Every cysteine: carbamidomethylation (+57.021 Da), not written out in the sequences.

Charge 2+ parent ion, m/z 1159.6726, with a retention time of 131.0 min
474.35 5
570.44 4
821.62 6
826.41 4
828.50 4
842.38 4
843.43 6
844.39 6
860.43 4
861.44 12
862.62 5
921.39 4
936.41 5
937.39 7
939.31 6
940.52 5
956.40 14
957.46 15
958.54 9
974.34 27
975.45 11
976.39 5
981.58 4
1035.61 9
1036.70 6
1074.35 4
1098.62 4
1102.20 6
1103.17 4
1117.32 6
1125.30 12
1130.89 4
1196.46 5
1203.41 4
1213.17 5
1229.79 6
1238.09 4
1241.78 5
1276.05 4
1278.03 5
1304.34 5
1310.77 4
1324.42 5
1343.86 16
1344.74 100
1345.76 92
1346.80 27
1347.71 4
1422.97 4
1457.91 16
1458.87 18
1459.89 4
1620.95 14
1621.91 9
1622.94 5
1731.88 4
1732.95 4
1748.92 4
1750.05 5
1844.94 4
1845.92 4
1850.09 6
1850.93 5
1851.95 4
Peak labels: y4 474.35, y7 +SFL 821.62, y8 +D 936.41, y9 +V 1035.61, y12 +PVL 1344.74, y13 +I 1457.91, y14 +Y 1620.95, y16 +TQ 1850.09, b8 861.44, b9 +I 974.34, b16 1731.88, b17 +L 1844.94, y11-H2O 1229.79, b8-H2O 843.43, b8-NH3 844.39, b9-H2O 956.40, b9-NH3 957.46, b8 13C 862.62, b9-NH3 13C 958.54, b9 13C 975.45, y9 13C 1036.70, y12 13C 1345.76, y13 13C 1458.87, y14 13C 1621.91, b16 13C 1732.95, b17 13C 1845.92, y16 13C 1850.93
Candidate sequences:
#1 NPSGLTQYIPVLVDSFLPLLK(+4) (secure, 99%)
Mass error: +3.1 ppm
Cleavages seen: 9 of 20
From protein: Stalled ribosome sensor GCN1 (GCN1, Q92616)
Taxon: Homo sapiens
Observed mass: 2317.331 Da
Order taken from the database: N1-L5, T6-Q7, P10-L12, S15-F16, P18-K21

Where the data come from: Species of origin: Homo sapiens. SILAC-labelled (light/medium/heavy) RPE-1 cells lysed in NP40 buffer; GFP nanotrap immunoisolation; pooled beads eluted in LDS buffer; SDS-PAGE separation; LC-MS/MS on LTQ Orbitrap Velos. Sample details: strain: RPE-1; material: cell lysate; extract: GFP nanotrap immunoprecipitation; silac channels: GFP (light), GFP-SNX3 (medium), GFP-SNX12 (heavy). Proteolysis: trypsin. The measurements used LTQ Orbitrap Velos as the mass spectrometer and CID for fragmentation. Fragment m/z values are accurate only to about 0.5.